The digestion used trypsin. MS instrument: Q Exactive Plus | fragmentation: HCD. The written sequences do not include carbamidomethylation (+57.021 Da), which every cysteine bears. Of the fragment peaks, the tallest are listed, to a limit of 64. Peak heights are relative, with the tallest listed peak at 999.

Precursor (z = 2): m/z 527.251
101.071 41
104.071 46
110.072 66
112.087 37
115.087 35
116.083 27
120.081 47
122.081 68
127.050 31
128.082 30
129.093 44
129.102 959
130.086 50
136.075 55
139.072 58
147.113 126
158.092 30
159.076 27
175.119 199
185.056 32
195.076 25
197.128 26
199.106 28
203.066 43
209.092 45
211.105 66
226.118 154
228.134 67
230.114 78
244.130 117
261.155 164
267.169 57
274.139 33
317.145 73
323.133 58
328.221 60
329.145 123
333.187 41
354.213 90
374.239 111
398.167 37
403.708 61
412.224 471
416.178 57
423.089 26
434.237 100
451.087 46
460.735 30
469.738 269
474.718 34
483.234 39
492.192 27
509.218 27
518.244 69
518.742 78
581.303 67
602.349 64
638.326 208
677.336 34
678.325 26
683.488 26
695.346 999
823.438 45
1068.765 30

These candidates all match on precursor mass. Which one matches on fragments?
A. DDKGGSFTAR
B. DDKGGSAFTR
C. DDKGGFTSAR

Answer C: DDKGGFTSAR.

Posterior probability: 0.99
Fragment ions: [(175.12, "y1"), (333.19, "y3"), (434.24, "y4"), (581.30, "y5"), (638.33, "y6"), (695.35, "y7"), (823.44, "y8"), (412.22, "y8++"), (469.74, "y9++"), (416.18, "b4"), (158.09, "y1-NH3"), (677.34, "y7-H2O"), (678.33, "y7-NH3"), (403.71, "y8-NH3++"), (460.74, "y9-H2O++"), (398.17, "b4-H2O"), (203.07, "a2"), (518.24, "precursor-H2O++"), (518.74, "precursor-NH3++"), (159.08, "internal SA"), (244.13, "internal DK"), (112.09, "immonium R-NH3"), (120.08, "immonium F")]